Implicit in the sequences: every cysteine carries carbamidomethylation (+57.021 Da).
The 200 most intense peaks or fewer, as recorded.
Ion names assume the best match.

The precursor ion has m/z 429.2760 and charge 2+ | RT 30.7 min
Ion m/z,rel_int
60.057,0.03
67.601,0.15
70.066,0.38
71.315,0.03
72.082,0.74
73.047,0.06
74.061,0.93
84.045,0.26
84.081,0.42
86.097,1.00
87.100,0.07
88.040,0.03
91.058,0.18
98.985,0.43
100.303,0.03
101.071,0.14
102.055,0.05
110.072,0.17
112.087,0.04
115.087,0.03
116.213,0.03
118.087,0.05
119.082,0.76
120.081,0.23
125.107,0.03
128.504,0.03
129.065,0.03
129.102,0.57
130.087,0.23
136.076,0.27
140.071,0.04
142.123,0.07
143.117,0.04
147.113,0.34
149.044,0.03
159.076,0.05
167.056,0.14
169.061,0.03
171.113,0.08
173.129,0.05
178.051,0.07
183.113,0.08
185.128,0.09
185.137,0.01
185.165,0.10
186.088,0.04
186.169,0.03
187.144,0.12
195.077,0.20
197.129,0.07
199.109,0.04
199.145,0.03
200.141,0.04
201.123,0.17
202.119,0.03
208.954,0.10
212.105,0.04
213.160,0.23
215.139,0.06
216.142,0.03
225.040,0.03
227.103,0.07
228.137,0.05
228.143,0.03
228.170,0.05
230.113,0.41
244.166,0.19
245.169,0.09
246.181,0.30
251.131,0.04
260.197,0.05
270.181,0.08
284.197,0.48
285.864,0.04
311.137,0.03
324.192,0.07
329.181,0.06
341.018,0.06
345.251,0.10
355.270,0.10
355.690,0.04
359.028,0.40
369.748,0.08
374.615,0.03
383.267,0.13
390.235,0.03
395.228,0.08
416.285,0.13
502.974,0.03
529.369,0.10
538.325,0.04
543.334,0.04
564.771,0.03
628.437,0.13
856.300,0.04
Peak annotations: 72.082 = imm. V; 74.061 = a1+; 84.045 = imm. Q-NH3; 84.081 = imm. K-NH3; 86.097 = imm. L/I; 87.100 = imm. L/I isotope; 101.071 = imm. Q; 129.102 = y1-H2O+; 130.087 = y1-NH3+; 147.113 = y1+; 202.119 = a2+; 212.105 = b2-H2O+; 228.170 = y2-H2O+; 230.113 = b2+; 246.181 = y2+; 270.181 = int. AVV; 284.197 = int. VIA; 329.181 = b3+; 345.251 = y3+; 383.267 = int. VIAV; 416.285 = y4+; 529.369 = y5+; 628.437 = y6+
ID: TQVIAVVK
Match confidence: 99%
PTMs: none; Chemical formula: C39H72N10O11; Calculated mass: 856.5382 Da; Bond coverage: 6 of 7; Neutral mass: 856.537 Da; Order taken from the database: T1-Q2

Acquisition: Derived from Rattus rattus. Proteolysis: trypsin. Spectra from Q Exactive HF.